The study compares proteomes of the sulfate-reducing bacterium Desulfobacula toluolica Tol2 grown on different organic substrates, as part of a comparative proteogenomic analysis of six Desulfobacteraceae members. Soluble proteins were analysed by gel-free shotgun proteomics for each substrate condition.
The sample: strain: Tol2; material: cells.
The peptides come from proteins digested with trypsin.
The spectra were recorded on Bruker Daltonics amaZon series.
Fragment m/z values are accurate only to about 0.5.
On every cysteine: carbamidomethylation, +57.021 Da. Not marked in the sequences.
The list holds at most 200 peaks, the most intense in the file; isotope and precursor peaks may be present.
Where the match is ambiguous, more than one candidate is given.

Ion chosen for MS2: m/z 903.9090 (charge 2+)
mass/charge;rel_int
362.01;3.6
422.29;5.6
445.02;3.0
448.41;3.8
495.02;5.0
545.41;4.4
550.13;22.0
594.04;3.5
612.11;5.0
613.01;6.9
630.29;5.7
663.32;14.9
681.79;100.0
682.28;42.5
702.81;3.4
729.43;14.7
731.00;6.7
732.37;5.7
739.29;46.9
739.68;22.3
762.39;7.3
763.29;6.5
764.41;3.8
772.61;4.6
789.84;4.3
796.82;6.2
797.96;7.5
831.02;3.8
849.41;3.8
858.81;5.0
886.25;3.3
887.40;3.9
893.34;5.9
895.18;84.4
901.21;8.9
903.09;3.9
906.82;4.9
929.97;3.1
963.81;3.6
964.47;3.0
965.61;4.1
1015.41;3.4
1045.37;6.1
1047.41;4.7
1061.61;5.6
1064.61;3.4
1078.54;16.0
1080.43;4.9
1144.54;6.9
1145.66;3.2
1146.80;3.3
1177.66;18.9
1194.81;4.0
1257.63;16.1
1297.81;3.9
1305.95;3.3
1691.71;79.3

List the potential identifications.
DVDDGKVNAMVIGACSR
Estimated confidence: 99%
Also possible: none in contention

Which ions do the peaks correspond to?
y3 422.29, y5 550.13, y6 663.32, y7 762.39, y8 893.34, y9 964.47, y10 1078.54, y11 1177.66, y13++ 681.79, y14++ 739.29, y16 1691.71, b4 445.02, b6 630.29, b7 729.43, b10 1045.37, b11 1144.54, b12 1257.63, y10-NH3 1061.61, parent-H2O++ 895.18, b11 13C 1145.66

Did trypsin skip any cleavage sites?
Missed after K6; count 1.

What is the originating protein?
QmoB: predicted quinone interacting membrane bound oxidoreductase, subunit B (qmoB, K0NFV0), residues 53 to 69.

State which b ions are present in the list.
b4, b6, b7, b10, b11 and b12.

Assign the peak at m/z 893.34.
What appears at m/z 893.34 is y8, namely the last 8 residues (MVIGACSR), charge 1+.